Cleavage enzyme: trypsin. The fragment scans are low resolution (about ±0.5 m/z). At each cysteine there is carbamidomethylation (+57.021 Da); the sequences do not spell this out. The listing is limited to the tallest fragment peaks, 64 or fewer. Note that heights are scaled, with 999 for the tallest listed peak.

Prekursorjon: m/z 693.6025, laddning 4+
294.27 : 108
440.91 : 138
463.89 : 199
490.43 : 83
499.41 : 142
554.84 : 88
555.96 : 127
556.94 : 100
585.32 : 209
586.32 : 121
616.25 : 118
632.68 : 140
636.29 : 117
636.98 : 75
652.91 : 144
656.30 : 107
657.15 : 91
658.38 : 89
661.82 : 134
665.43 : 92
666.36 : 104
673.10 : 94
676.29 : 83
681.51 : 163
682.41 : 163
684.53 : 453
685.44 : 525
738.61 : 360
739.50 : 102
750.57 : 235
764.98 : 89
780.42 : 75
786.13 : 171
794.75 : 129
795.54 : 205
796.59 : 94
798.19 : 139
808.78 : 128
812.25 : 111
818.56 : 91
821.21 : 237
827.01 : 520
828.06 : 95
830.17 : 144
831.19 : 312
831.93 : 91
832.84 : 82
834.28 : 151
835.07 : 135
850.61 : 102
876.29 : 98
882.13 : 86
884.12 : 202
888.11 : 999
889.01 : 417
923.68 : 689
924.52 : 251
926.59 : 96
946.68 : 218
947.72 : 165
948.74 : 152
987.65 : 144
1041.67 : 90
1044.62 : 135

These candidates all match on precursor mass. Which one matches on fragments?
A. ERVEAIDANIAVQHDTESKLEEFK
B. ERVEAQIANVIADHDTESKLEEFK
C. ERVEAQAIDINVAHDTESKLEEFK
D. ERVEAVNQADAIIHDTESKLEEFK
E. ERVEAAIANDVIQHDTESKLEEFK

ERVEAVNQADAIIHDTESKLEEFK, labeled D.

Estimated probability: 99%
Ions assigned: 294.27 [y2], 440.91 [y7 2+], 463.89 [b8 2+], 499.41 [b9 2+], 555.96 [y9 2+], 585.32 [b5], 665.43 [y5], 666.36 [b6-H2O], 684.53 [b6], 738.61 [y12 2+], 780.42 [b7-H2O], 827.01 [b22 3+], 882.13 [b16 2+], 888.11 [y15 2+], 923.68 [y16 2+], 926.59 [b8], 946.68 [b17 2+], 987.65 [y17 2+], 1044.62 [y18 2+]